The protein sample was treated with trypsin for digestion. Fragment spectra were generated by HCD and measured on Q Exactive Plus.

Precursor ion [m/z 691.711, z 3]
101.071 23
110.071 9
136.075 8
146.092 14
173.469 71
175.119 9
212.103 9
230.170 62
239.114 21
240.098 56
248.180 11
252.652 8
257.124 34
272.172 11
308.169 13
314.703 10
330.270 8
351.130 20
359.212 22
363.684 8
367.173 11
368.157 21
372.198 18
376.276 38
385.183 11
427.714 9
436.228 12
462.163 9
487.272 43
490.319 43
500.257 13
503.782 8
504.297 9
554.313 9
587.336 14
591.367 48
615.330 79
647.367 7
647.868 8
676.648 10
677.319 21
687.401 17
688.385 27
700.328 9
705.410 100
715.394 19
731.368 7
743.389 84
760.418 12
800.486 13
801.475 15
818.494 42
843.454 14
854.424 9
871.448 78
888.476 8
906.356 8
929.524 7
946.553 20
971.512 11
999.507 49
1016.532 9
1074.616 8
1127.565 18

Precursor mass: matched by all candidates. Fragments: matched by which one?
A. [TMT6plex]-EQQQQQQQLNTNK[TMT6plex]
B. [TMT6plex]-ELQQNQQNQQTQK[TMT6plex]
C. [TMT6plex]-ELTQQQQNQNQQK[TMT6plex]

[TMT6plex]-EQQQQQQQLNTNK[TMT6plex], option A.

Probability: 99%
What each peak is:
- imm Q, 101.071
- tag ion, 230.170
- QQ internal, 257.124
- b1, 359.212
- y1, 376.276
- QQQ internal, 385.183
- b2, 487.272
- y2, 490.319
- a3, 587.336
- y3, 591.367
- b3, 615.330
- y4-18, 687.401
- y4-17, 688.385
- y4, 705.410
- a4, 715.394
- b4, 743.389
- y5-18, 800.486
- y5-17, 801.475
- y5, 818.494
- a5, 843.454
- b5-17, 854.424
- b5, 871.448
- y6-17, 929.524
- y6, 946.553
- a6, 971.512
- b6, 999.507
- y7, 1074.616
- b7, 1127.565